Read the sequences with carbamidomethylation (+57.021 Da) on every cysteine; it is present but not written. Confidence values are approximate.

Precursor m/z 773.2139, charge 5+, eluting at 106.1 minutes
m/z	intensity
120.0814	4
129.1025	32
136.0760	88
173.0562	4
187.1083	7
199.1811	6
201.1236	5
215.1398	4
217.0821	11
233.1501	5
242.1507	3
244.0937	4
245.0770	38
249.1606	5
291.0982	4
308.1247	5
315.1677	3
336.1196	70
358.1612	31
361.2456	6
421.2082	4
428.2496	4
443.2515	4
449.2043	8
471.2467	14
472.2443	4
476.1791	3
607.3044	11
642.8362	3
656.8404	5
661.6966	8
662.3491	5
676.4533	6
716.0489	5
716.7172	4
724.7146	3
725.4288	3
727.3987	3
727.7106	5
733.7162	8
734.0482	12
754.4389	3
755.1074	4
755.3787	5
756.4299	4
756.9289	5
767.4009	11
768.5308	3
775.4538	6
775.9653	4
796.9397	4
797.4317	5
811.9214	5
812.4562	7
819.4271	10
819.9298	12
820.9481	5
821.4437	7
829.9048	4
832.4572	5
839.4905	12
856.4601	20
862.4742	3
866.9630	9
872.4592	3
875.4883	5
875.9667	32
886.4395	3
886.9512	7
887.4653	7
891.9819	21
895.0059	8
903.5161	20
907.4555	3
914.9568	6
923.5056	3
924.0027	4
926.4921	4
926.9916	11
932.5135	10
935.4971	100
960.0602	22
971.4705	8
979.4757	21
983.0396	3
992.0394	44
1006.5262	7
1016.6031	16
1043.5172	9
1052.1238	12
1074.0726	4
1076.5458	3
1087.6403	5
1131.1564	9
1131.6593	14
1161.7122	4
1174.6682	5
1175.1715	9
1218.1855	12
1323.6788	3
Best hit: DELIIEGNSLEDVSSSAALIQQSTTVKNKDIRKFL
Reliability: very likely, 90%
PTMs: none
Molecular formula: C167H281N45O59
Calculated monoisotopic mass: 3861.0371 Da
Matched intensity: 27%
Cleavages seen: 16 of 34
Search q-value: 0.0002
Taxon: Trichoplusia ni
Order not shown by the fragments: D1-E2, I5-S9, L10-V13, S23-V26, K27-D30, I31-L35
Fragment ions: 676.4533 [y5]; 1161.7122 [y9]; 775.4538 [y13++]; 839.4905 [y14++]; 903.5161 [y15++]; 960.0602 [y16++]; 1016.6031 [y17++]; 1052.1238 [y18++]; 1087.6403 [y19++]; 725.4288 [y19+++]; 1131.1564 [y20++]; 754.4389 [y20+++]; 1174.6682 [y21++]; 1218.1855 [y22++]; 812.4562 [y22+++]; 245.0770 [b2]; 358.1612 [b3]; 471.2467 [b4]; 971.4705 [b9]; 895.0059 [y15-NH3++]; 217.0821 [a2]; 443.2515 [a4]; 315.1677 [internal NSL]; 120.0814 [F immonium]; 1131.6593 [y20++ isotope]; 1175.1715 [y21++ isotope]

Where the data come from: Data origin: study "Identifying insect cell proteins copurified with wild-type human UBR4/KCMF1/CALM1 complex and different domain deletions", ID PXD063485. The specimen is from Trichoplusia ni. Complexes overexpressed in High Five cells, purified by HisTrap and size-exclusion chromatography; in-solution urea denaturation, DTT/IAA, digestion with trypsin, LysC or AspN (semi-specific N-terminal search); Orbitrap Exploris 480. Conditions of this sample: strain: High Five cells; material: purified recombinant human UBR4/KCMF1/CALM1 complex with copurified insect proteins; extract: HisTrap affinity and size-exclusion purification. Digestion enzyme: Asp-N. Fragmentation was carried out by HCD, with Orbitrap Exploris 480 as the instrument.